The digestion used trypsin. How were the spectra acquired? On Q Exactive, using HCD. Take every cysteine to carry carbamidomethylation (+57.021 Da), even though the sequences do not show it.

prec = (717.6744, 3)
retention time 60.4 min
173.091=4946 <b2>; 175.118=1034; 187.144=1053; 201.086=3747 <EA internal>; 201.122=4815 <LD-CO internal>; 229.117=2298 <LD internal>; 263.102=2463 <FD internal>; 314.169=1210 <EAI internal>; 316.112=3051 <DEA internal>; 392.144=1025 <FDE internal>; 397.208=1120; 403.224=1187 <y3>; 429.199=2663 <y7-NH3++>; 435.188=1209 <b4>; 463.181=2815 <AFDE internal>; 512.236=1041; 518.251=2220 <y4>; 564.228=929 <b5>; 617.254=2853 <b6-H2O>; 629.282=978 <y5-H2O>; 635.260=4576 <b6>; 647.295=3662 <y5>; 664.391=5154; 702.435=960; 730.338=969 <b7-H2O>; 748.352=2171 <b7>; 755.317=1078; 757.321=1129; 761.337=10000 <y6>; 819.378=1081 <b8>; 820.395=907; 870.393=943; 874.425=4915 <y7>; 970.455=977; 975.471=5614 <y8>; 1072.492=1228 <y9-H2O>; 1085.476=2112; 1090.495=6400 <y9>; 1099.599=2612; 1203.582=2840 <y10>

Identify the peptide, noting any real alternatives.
{"TAFDEAIAELDTLNEDSYK[+6.0201]": "99%"}

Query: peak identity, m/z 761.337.
m/z 761.337: y6, the last 6 residues (NEDSYK), charge 1+.